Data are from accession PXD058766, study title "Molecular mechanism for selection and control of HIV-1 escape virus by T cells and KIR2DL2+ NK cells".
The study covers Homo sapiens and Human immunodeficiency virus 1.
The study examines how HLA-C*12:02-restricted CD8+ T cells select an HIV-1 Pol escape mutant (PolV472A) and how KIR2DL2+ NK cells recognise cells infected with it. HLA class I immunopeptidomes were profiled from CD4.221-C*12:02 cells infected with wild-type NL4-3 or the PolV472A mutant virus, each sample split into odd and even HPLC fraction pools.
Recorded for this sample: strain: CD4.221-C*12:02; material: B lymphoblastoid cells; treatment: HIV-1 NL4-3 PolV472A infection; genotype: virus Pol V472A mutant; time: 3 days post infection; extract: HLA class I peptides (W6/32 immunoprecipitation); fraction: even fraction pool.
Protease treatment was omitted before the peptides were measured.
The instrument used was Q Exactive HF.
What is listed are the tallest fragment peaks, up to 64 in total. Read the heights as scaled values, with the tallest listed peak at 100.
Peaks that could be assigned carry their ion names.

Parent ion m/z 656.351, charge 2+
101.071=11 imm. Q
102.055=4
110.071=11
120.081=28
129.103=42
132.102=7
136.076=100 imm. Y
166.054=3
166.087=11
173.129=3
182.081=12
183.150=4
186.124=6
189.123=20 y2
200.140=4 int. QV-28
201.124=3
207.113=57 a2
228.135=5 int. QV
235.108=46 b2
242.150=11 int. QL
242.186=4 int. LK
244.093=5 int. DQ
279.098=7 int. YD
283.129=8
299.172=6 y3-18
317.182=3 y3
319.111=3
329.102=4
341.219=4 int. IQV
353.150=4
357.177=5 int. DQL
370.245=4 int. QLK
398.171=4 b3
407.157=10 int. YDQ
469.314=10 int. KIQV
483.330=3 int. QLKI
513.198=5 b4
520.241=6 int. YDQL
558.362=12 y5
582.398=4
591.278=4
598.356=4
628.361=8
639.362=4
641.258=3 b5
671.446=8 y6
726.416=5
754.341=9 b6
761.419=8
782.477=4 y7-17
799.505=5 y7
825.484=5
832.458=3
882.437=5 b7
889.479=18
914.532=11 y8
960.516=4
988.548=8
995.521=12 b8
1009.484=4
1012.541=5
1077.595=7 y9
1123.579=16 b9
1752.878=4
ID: YAYDQLKIQVA - very strong
PTMs: none
Elemental formula: C61H94N14O18
Explained intensity: 64%
Cleavages seen: 8 of 10
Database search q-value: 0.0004
From protein: Type II inositol 1,4,5-trisphosphate 5-phosphatase (INPP5B, P32019)
Protein positions: 553-563
Measured neutral mass: 1310.687 Da
Order taken from the database: Y1-A2, V10-A11